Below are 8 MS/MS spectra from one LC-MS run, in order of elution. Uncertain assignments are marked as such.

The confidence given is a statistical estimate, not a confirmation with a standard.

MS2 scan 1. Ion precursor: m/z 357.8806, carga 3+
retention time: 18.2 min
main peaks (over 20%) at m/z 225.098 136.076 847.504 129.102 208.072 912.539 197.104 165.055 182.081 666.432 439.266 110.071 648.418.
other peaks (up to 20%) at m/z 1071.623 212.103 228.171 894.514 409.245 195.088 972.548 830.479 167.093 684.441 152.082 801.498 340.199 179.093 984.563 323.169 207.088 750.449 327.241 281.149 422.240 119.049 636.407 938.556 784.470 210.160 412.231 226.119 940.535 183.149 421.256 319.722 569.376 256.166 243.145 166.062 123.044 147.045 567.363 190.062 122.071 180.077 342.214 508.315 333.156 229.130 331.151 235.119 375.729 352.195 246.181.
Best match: unknown
Seems to contain ions of: SHPNKVKVY (3+), giving 182.081 y1; 225.098 b2; 281.149 y2; 409.245 y3; 508.315 y4; 636.407 y5; 750.449 y6; 847.504 y7; 984.563 y8

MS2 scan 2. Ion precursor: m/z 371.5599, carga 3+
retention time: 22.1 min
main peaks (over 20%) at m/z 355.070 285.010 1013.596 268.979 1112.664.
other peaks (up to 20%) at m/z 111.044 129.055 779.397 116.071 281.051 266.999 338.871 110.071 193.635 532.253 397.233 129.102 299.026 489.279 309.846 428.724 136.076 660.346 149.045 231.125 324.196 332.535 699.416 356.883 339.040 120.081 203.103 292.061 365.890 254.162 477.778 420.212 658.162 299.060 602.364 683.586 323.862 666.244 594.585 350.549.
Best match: RRTPLTNRV
Assignment confidence: 0.90
Elemental formula: C46H85N19O13; Theoretical neutral mass: 1111.6574 Da; Residues the ladder does not order: R1-T3, T6-V9
Ions assigned: 1112.664 precursor; 397.233 b3-NH3; 489.279 y4; 699.416 y6; 365.890 precursor-NH3^3+; 602.364 y5

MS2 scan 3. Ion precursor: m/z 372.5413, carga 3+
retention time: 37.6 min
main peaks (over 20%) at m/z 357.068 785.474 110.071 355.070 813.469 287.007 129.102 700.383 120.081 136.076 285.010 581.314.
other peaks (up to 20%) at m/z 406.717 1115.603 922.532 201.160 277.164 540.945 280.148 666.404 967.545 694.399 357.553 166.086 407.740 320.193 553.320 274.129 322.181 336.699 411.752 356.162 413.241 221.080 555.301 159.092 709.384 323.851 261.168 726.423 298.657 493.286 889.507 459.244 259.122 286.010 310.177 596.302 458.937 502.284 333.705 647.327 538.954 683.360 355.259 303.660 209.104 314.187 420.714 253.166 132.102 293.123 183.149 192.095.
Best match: RTRSAAGLHF
Assignment confidence: 0.70
Could also be: anything else (0.30)
Ions assigned: 785.474 a8; 110.071 immonium H; 813.469 b8; 700.383 b7; 120.081 immonium F; 1115.603 precursor; 166.086 y1; 322.181 b6^2+; 555.301 b5-NH3; 683.360 b7-NH3

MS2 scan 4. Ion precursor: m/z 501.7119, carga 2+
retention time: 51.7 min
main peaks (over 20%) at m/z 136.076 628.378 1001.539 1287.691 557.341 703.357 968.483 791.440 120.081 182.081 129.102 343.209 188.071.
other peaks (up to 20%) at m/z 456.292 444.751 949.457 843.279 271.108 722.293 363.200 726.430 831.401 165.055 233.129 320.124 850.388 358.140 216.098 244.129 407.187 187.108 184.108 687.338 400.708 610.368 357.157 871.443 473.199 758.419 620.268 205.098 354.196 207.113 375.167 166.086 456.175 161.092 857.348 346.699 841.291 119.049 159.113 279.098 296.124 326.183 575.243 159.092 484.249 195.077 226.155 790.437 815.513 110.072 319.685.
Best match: VSDGNFSNY
Assignment confidence: 0.95
Elemental formula: C43H59N11O17; Theoretical neutral mass: 1001.4090 Da; Residues the ladder does not order: V1-S2, D3-N5
Ions assigned: 136.076 immonium Y; 120.081 immonium F; 182.081 y1; 187.108 b2; 473.199 b5; 620.268 b6; 456.175 b5-NH3; 159.113 a2; 279.098 y2-NH3; 296.124 y2

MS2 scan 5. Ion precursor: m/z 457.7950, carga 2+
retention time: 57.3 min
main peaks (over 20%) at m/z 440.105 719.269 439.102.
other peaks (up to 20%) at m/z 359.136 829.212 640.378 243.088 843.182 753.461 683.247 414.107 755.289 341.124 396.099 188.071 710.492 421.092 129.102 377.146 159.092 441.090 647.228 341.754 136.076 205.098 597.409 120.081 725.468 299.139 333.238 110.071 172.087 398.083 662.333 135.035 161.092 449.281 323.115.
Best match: no confident match

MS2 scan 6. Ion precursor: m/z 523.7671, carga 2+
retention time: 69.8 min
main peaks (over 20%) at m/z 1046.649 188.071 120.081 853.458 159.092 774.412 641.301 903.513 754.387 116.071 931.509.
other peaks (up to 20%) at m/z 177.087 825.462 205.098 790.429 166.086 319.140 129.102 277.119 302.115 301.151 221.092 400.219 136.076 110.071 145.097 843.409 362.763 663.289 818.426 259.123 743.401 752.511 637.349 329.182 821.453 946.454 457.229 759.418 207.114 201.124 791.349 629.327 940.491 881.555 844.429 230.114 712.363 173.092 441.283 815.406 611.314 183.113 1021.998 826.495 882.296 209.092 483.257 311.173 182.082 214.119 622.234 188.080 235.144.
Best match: TAQVTQVNW
Assignment confidence: 0.90
Elemental formula: C46H71N13O15; Theoretical neutral mass: 1045.5193 Da; Residues the ladder does not order: T1-A2, T5-Q6
Ions assigned: 159.092 immonium W; 205.098 y1; 319.140 y2; 302.115 y2-NH3; 301.151 b3; 400.219 b4; 145.097 a2; 629.327 b6; 173.092 b2; 611.314 b6-H2O; 483.257 b5-H2O

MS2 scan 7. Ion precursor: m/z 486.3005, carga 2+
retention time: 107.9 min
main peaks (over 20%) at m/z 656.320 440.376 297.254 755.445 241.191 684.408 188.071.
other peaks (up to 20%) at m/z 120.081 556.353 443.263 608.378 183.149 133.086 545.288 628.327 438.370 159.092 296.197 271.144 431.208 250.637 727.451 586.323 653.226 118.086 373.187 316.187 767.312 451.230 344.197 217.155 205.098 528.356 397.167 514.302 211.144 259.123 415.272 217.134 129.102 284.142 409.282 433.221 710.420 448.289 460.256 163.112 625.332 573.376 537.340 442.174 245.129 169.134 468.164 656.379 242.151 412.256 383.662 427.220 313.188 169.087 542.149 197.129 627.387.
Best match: FPVVIQAVV
Assignment confidence: 0.95
Elemental formula: C48H78N10O11; Theoretical neutral mass: 970.5852 Da; Residues the ladder does not order: F1-P2
Ions assigned: 755.445 b7; 684.408 b6; 120.081 immonium F; 556.353 b5; 443.263 b4; 608.378 internal PVVIQA; 296.197 internal PVV; 727.451 a7; 118.086 y1; 344.197 b3; 217.155 y2; 528.356 a5; 415.272 a4; 217.134 a2; 409.282 internal PVVI; 537.340 internal PVVIQ; 245.129 b2; 412.256 internal VIQA; 313.188 internal IQA

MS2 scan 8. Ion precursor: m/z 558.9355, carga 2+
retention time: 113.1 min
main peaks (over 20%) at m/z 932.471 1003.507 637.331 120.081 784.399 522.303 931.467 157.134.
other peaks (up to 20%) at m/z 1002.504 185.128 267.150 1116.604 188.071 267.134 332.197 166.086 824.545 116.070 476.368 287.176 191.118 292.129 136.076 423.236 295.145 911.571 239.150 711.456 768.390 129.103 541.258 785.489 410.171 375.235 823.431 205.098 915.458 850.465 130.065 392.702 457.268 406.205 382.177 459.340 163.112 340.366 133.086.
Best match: unassigned
Seems to contain ions of: IAFFDVRTF (2+), giving 166.086 y1; 185.128 b2; 267.134 y2; 332.197 b3; 423.236 y3; 522.303 y4; 637.331 y5; 784.399 y6; 931.467 y7; 1002.504 y8

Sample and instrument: Organism: Homo sapiens. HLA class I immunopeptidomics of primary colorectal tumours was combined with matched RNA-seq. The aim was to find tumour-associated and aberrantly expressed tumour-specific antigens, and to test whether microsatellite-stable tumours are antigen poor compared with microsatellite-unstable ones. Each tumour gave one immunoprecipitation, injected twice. Sample details: material: primary tumor tissue (colon); clinical group: colorectal adenocarcinoma; extract: HLA class I peptides (W6/32 immunoprecipitation). No protease digestion was performed before the peptides were measured. The measurements were made on Orbitrap Ascend.